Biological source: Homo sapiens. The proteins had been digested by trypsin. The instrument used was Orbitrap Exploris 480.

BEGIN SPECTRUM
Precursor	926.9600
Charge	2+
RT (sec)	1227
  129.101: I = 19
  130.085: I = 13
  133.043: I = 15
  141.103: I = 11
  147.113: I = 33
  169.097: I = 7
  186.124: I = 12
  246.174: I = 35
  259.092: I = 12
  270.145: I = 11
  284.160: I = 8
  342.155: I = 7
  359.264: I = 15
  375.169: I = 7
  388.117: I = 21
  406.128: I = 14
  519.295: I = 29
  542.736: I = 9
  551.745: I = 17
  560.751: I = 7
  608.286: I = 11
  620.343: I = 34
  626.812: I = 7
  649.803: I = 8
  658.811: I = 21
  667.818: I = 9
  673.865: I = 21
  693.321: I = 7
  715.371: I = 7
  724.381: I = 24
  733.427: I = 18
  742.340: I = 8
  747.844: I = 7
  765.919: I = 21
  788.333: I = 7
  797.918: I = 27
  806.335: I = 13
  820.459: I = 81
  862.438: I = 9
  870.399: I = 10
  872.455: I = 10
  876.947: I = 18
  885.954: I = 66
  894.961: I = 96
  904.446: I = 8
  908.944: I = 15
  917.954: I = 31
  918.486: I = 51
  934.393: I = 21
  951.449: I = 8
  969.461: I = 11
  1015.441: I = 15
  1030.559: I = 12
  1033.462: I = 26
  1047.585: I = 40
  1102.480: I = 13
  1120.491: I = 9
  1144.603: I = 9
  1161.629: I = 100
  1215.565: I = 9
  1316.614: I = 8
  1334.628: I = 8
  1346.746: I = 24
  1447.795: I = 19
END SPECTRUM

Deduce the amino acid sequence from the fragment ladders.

A precursor at m/z 926.9600 with charge 2+ means a neutral mass of 1851.905 Da.

The y series goes from the C-terminus, and its starting value is water plus a proton (19.018):
y1 147.113: +128.095 = K
y3 359.264: +212.151 = a gap that may be L/I + V (this step gives no order)
y4 519.295: +160.031 = C(+57.02)
y5 620.343: +101.048 = T
y6 733.427: +113.084 = L/I
y7 820.459: +87.032 = S
y9 1047.585: +227.126 = a gap that may be A + R, or L/I + N, or Q + V (this step gives no order)
y10 1161.629: +114.044 = N
y11 1346.746: +185.117 = K(+57.02)
y12 1447.795: +101.049 = T
Step from the final y ion to the whole peptide (MH+): 405.12 = residues not identified by this step

b series, read from the N-terminus, beginning at a proton (1.007):
b2 259.092: +258.085 = maybe E + E
b3 406.128: +147.036 = M(+15.99)
b? 806.335: +400.207 = residues not identified by this step
b? 934.393: +128.058 = Q
b? 1033.462: +99.069 = V
b? 1120.491: +87.029 = S
b? 1334.628: +214.137 = a gap that may be L/I + T (this step gives no order)

Putting the steps together: [gap 258.085]M[Oxidation]TK[Carbamidomethyl]NQVSLTC[Carbamidomethyl][gap 212.151]K. This is not a full sequence. Any L could be I.

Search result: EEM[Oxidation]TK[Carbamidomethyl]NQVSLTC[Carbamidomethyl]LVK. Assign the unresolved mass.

- EE: calculated 258.085, observed 258.085
- LV: calculated 212.152, observed 212.151
The whole peptide comes to 1851.907 Da, against 1851.905 measured.

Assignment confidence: 90%
Fragment ions:
y1-H2O: 129.101
y1-NH3: 130.085
immonium C(cam): 133.043
y1: 147.113
b2: 259.092
y3: 359.264
internal LTC[Carbamidomethyl]: 375.169
b3-H2O: 388.117
b3: 406.128
y4: 519.295
b9-H2O^2+: 551.745
b9^2+: 560.751
b10-H2O^2+: 608.286
y5: 620.343
b11-H2O^2+: 658.811
b11^2+: 667.818
y6: 733.427
b6-CH4SO: 742.340
y13-CH4SO^2+: 765.919
y13^2+: 797.918
b6: 806.335
y7: 820.459
y14^2+: 862.438
b7-CH4SO: 870.399
p-CH4SO^2+: 894.961
p-H2O^2+: 917.954
b7: 934.393
b8-CH4SO: 969.461
b8-H2O: 1015.441
y9-NH3: 1030.559
b8: 1033.462
y9: 1047.585
b9-H2O: 1102.480
b9: 1120.491
y10-NH3: 1144.603
y10: 1161.629
b10-H2O: 1215.565
b11-H2O: 1316.614
b11: 1334.628
y11: 1346.746
y12: 1447.795